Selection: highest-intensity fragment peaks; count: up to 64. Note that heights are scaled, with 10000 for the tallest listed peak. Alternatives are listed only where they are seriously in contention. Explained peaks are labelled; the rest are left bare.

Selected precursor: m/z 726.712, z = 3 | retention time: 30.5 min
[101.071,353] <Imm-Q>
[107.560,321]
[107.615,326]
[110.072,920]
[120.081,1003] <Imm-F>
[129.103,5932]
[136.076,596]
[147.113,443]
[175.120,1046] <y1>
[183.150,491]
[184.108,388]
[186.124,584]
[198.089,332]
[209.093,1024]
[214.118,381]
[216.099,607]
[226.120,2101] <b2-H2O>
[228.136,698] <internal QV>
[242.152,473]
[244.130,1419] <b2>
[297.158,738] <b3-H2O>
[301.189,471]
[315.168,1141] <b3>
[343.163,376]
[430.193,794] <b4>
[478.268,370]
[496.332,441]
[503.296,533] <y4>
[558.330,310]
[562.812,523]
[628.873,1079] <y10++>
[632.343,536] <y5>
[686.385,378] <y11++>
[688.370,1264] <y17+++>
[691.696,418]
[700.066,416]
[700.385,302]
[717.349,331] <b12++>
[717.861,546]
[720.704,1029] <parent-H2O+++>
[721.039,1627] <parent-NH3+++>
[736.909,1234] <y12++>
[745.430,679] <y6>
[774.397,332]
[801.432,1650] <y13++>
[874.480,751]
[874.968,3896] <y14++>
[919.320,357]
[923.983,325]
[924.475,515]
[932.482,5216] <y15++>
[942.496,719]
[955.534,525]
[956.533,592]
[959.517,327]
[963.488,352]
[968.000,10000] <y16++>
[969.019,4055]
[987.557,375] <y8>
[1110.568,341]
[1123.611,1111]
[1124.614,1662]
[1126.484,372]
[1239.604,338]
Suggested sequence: DKADFETDRILEIEQVTR
Confidence: 0.99
Modified residues: none
Calculated monoisotopic mass: 2177.0964 Da
Cleavages seen: 13 of 17
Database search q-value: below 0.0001
Species: Nitratidesulfovibrio vulgaris
Precursor neutral mass: 2177.114 Da

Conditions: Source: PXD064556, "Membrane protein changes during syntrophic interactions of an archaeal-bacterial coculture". Species listed for the study: Nitratidesulfovibrio vulgaris str. Hildenborough and Methanococcus maripaludis S2. The proteins underwent trypsin digestion. Recorded with HCD fragmentation (instrument: Orbitrap Exploris 480).